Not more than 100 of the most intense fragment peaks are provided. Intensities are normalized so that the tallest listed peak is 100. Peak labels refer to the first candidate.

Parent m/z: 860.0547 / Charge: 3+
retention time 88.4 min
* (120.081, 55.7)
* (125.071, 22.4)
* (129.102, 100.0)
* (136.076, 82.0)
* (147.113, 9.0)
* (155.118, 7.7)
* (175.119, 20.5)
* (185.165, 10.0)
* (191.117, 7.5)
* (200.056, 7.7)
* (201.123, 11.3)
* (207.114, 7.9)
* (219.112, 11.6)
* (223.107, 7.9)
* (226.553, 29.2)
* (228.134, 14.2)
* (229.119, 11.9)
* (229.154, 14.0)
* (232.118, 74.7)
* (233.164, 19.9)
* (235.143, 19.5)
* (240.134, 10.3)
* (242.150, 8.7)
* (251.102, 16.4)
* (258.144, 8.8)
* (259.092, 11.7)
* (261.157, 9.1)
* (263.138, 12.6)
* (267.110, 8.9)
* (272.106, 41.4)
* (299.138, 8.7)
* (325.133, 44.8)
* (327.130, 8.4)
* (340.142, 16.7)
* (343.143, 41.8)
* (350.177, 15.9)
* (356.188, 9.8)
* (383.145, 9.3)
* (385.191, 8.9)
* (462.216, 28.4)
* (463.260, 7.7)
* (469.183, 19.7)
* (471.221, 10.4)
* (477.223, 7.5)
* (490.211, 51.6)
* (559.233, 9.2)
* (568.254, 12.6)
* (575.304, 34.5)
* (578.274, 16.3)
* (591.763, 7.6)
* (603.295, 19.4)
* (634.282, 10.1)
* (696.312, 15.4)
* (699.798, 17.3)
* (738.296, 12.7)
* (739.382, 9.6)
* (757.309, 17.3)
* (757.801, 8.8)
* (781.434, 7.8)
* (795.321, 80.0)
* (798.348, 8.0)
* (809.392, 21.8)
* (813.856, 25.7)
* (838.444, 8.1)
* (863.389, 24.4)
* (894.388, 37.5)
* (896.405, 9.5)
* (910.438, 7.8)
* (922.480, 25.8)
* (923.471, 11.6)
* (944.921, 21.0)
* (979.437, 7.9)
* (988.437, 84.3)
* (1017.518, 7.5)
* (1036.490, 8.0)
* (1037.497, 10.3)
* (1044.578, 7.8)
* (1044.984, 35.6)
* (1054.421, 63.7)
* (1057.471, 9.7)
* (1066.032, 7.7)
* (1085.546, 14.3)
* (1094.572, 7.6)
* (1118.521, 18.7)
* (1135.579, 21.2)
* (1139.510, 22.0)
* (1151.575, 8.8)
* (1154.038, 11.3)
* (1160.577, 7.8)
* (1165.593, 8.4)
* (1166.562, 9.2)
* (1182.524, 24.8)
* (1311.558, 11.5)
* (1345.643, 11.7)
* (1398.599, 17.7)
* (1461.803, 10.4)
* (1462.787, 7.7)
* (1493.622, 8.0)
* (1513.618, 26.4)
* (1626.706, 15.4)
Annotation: 120.081: Imm-F | 136.076: Imm-Y | 175.119: y1 | 191.117: internal AF-CO | 201.123: internal IS | 219.112: internal AF | 223.107: internal SY-CO | 229.119: internal ID | 233.164: internal FI-CO | 235.143: internal YV-CO | 240.134: internal EK-H2O | 251.102: internal SY | 258.144: internal EK | 261.157: internal FI | 263.138: internal YV | 272.106: b2 | 325.133: b3-H2O | 343.143: b3 | 462.216: a4 | 477.223: y4 | 490.211: b4 | 575.304: a5 | 578.274: y5 | 591.763: y10 2+ | 603.295: b5 | 699.798: y12 2+ | 738.296: y6 | 757.309: y13 2+ | 795.321: y7 | 813.856: y14 2+ | 863.389: y15 2+ | 894.388: y8 | 944.921: y16 2+ | 979.437: y17-H2O 2+ | 988.437: y17 2+ | 1044.984: y18 2+ | 1054.421: y9 | 1118.521: y19 2+ | 1154.038: y20 2+ | 1182.524: y10 | 1311.558: y11 | 1398.599: y12 | 1513.618: y13 | 1626.706: y14
First choice: C[Pyro-carbamidomethyl]KAFISYVIDSEKC[Carbamidomethyl]VGC[Carbamidomethyl]TAC[Carbamidomethyl]AR
Match probability: 75%
Close rivals: something else (prob. 25%)

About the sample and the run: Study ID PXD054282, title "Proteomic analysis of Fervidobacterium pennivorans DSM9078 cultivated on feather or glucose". Sample origin: Fervidobacterium pennivorans DSM 9078. Experimental condition: strain: DSM 9078; genome: CP003260. Peptides were generated by digestion with trypsin. Which instrument? Orbitrap Exploris 480.